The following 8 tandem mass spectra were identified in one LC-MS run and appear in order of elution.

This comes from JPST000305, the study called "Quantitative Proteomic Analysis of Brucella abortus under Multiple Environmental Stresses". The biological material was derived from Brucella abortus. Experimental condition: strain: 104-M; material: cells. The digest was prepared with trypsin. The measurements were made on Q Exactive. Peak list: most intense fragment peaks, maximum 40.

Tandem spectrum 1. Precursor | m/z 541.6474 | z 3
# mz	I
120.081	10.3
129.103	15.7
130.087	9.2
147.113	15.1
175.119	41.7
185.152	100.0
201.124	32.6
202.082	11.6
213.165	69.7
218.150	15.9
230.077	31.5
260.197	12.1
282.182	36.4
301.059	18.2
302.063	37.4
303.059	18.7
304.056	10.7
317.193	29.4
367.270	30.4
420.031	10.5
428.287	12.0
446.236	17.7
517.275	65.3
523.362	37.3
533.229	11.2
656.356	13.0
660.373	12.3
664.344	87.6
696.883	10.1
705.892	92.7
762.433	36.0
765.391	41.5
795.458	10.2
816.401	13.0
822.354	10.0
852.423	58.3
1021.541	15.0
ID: VLVTRPEPAAAQTAAK [90%]
Modifications: none
Monoisotopic mass: 1621.9152 Da
Cleavages seen: 6 of 15
Source protein: Uroporphyrinogen-III synthase (hemD, Q57B09)
Residues: 4-19
Explained peaks:
- 129.10: y(1)-H2O
- 130.09: y(1)-NH3
- 147.11: y(1)
- 201.12: y(2)-NH3
- 218.15: y(2)
- 656.36: y(13) 2+
- 660.37: y(7)
- 696.88: y(14)-H2O 2+
- 705.89: y(14) 2+
- 762.43: y(15) 2+
Apparently also in the isolation window: DNSTFAEAAR [z=2] - y(1) 175.12, b(2) 230.08, y(3) 317.19, y(4) 446.24, y(5) 517.28, y(6) 664.34, y(7) 765.39, y(8) 852.42

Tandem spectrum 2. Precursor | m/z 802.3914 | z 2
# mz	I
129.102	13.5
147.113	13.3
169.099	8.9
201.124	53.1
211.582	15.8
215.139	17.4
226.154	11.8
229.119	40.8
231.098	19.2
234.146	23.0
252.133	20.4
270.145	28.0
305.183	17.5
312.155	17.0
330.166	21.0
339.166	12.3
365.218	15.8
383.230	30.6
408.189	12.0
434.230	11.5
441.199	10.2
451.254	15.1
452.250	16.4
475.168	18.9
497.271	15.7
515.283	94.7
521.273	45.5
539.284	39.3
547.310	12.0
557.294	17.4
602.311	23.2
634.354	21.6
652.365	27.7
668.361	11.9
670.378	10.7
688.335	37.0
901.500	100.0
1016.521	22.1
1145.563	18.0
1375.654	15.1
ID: DLTEEDPKEIEASK [99%]
Modifications: none
Monoisotopic mass: 1602.7625 Da
Cleavages seen: 10 of 13
Source protein: Succinate--CoA ligase [ADP-forming] subunit beta (sucC, Q57AX2)
Residues: 244-257
Explained peaks:
- 129.10: y(1)-H2O
- 147.11: y(1)
- 201.12: a(2)
- 215.14: internal LT
- 226.15: internal PK
- 229.12: b(2)
- 231.10: internal TE
- 234.15: y(2)
- 305.18: y(3)
- 312.16: b(3)-H2O
- 330.17: b(3)
- 434.23: y(4)
- 441.20: b(4)-H2O
- 451.25: y(8) 2+
- 475.17: internal TEED
- 547.31: y(5)
- 668.36: internal PKEIEA
- 688.34: y(12) 2+
- 901.50: y(8)
- 1016.52: y(9)
- 1145.56: y(10)
- 1375.65: y(12)

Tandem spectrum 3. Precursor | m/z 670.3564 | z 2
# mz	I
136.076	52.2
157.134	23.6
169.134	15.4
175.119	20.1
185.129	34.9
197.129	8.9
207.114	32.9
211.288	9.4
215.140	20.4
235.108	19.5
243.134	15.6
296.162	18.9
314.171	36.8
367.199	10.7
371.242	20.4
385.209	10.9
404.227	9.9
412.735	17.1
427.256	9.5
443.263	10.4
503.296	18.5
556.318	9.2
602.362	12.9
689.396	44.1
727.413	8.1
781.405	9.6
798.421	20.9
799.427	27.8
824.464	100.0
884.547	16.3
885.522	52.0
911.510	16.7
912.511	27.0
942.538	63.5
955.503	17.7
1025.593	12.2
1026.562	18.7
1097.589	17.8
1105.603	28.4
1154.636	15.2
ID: AYYGPVSVVGTAR [99%]
Modifications: none
Monoisotopic mass: 1338.6932 Da
Cleavages seen: 8 of 12
Source protein: Bacterial surface antigen (D15) domain-containing protein (BruAb1_0048, Q57FW8)
Residues: 233-245
Explained peaks:
- 136.08: imm. Y
- 175.12: y(1)
- 207.11: a(2)
- 235.11: b(2)
- 404.23: y(4)
- 443.26: y(9) 2+
- 503.30: y(5)
- 602.36: y(6)
- 689.40: y(7)
- 885.52: y(9)
- 942.54: y(10)
- 1105.60: y(11)
Apparently also in the isolation window: ALELLQNGQPVR [z=2] - b(2) 185.13, b(3) 314.17, y(3) 371.24, b(4) 427.26, y(5) 556.32, y(7) 798.42, y(8) 911.51

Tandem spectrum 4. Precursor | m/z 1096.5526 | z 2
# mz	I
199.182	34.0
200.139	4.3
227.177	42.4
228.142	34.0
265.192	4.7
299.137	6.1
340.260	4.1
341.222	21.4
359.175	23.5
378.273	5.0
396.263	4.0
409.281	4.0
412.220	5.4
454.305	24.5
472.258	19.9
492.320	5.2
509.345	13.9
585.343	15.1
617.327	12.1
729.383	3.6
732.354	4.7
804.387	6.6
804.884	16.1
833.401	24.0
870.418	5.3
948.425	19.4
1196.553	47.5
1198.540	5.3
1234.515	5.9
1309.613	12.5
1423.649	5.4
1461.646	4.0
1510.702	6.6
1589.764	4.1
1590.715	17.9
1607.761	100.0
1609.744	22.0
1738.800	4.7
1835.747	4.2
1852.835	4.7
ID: IILNMPSNITFDTDQDQVK [99%]
Modifications: none
Monoisotopic mass: 2191.0831 Da
Cleavages seen: 12 of 18
Source protein: OmpA family protein (BruAb1_1209, Q57CT7)
Residues: 104-122
Explained peaks:
- 199.18: a(2)
- 227.18: b(2)
- 299.14: internal PSN
- 340.26: b(3)
- 341.22: internal ILN
- 359.18: internal LNM
- 412.22: internal PSNI
- 454.31: b(4)
- 472.26: internal ILNM
- 585.34: b(5)
- 617.33: y(5)
- 732.35: y(6)
- 804.39: y(14) 2+
- 833.40: y(7)
- 948.43: y(8)
- 1196.55: y(10)
- 1309.61: y(11)
- 1423.65: y(12)
- 1510.70: y(13)
- 1589.76: y(14)-H2O
- 1590.72: y(14)-NH3
- 1607.76: y(14)
- 1738.80: y(15)
- 1852.84: y(16)

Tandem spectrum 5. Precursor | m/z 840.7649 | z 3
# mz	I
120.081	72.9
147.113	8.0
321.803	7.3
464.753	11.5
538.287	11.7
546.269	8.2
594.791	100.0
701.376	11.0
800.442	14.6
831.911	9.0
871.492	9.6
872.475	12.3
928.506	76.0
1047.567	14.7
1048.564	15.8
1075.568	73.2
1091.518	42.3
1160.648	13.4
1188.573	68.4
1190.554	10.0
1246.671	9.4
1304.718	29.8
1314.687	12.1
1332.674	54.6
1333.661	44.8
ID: RPATQFVAGFIGSPPMNMAEATVK [90%]
Modifications: none
Monoisotopic mass: 2519.2665 Da
Cleavages seen: 7 of 23
Source protein: Sugar ABC transporter, ATP-binding protein (BruAb1_0233, Q57FE4)
Residues: 224-247
Explained peaks:
- 120.08: imm. F
- 147.11: y(1)
- 464.75: b(9) 2+
- 538.29: b(10) 2+
- 546.27: y(10) 2+
- 594.79: y(11) 2+
- 701.38: b(6)
- 800.44: b(7)
- 928.51: b(9)
- 1047.57: a(10)
- 1048.56: a(10) isotope
- 1075.57: b(10)
- 1091.52: y(10)
- 1188.57: y(11)
- 1314.69: b(13)-H2O

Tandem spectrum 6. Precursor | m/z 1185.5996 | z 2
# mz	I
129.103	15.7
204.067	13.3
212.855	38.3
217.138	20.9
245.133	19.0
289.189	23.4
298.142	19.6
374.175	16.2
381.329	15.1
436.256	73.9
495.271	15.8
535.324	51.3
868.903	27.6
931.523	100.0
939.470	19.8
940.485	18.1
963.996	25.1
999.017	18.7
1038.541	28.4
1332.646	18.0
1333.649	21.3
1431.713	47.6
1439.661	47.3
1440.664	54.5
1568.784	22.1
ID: MIEAPIFHVNGDDPEAVVFAAK [90%]
Modifications: none
Monoisotopic mass: 2369.1726 Da
Cleavages seen: 10 of 21
Source protein: 2-oxoglutarate dehydrogenase E1 component (sucA, Q57AX5)
Residues: 469-490
Explained peaks:
- 129.10: y(1)-H2O
- 217.14: a(2)
- 245.13: b(2)
- 289.19: y(3)
- 298.14: internal EAP
- 374.18: b(3)
- 436.26: y(4)
- 495.27: internal PIFH
- 535.32: y(5)
- 868.90: b(16) 2+
- 931.52: y(9)
- 939.47: b(8)
- 999.02: y(19) 2+
- 1038.54: b(9)
- 1332.65: y(13)
- 1333.65: y(13) isotope
- 1431.71: y(14)
- 1439.66: b(13)
- 1440.66: b(13) isotope
- 1568.78: y(15)

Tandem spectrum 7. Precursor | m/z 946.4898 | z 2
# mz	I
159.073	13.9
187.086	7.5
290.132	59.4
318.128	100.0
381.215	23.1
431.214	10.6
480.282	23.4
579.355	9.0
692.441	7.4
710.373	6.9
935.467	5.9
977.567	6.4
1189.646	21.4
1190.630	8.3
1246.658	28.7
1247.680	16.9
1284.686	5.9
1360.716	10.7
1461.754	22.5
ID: MWITNGPDADVLVVYAK [99%]
Modifications: none
Monoisotopic mass: 1890.9550 Da
Cleavages seen: 10 of 16
Source protein: Isovaleryl-CoA dehydrogenase, mitochondrial (ivd, Q57FZ2)
Residues: 165-181
Explained peaks:
- 290.13: a(2)
- 318.13: b(2)
- 381.22: y(3)
- 431.21: b(3)
- 480.28: y(4)
- 579.36: y(5)
- 692.44: y(6)
- 977.57: y(9)
- 1189.65: y(11)
- 1246.66: y(12)
- 1360.72: y(13)
- 1461.75: y(14)

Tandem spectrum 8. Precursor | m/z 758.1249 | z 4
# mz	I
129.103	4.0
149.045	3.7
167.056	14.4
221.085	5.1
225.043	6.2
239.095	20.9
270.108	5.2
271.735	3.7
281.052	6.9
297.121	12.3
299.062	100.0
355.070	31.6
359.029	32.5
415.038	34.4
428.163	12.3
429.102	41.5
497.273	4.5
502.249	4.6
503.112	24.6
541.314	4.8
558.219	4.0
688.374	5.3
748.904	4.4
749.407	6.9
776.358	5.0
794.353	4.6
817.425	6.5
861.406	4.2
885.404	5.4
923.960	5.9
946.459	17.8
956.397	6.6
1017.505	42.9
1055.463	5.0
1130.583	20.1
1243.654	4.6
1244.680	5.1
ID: QGQMMKPGDVIDADTAQLIAEEFGHTVK [90%]
Modifications: none
Monoisotopic mass: 3028.4634 Da
Cleavages seen: 8 of 27
Source protein: Translation initiation factor IF-2 (infB, Q57AA0)
Residues: 407-434
Explained peaks:
- 129.10: y(1)-H2O
- 270.11: internal PGD
- 297.12: b(3)-NH3
- 428.16: b(4)-NH3
- 541.31: y(5)
- 558.22: b(5)-H2O
- 688.37: y(6)
- 794.35: b(15) 2+
- 817.43: y(7)
- 885.40: b(17)-NH3 2+
- 946.46: y(8)
- 956.40: b(9)-NH3
- 1017.51: y(9)
- 1055.46: b(10)-NH3
- 1130.58: y(10)
- 1243.65: y(11)